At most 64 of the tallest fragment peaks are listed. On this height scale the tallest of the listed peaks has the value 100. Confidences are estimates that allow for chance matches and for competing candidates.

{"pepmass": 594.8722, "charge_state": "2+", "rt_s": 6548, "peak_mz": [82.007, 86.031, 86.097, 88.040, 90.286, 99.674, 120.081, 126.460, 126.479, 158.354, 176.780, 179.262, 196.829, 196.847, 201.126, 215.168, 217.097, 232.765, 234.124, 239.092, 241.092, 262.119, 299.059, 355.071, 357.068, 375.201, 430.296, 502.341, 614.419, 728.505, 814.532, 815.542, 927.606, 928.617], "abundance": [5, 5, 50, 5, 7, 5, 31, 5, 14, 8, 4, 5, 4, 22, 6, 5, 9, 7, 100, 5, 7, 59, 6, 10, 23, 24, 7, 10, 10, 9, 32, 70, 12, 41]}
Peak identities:
  430.296 y4
  614.419 y6
  814.532 y8
  927.606 y9
  262.119 b2
  375.201 b3
  234.124 a2
  86.097 imm L/I
  120.081 imm F
Peptide: NFISILAGLLK
Reliability: probable, 90%
Lower-ranked matches: none
PTMs: none; Chemical formula: C57H97N13O14; Theoretical neutral mass: 1187.7278 Da; Mass error: +1.7 ppm; Backbone bonds with an ion: 4 of 10; Species: Sordaria macrospora; Order not fixed by the main ion series: N1-F2, S4-I5, L6-A7, G8-K11

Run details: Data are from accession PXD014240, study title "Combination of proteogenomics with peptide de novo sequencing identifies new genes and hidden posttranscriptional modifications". Source organism: Sordaria macrospora. Sample details: strain: R19027 (wild type); genotype: wild type; genome: PRJNA391581; material: mycelium; time: 7 days; medium: BMM liquid medium; method: trypsin digestion, pH 8. Enzymatic digestion was performed using trypsin.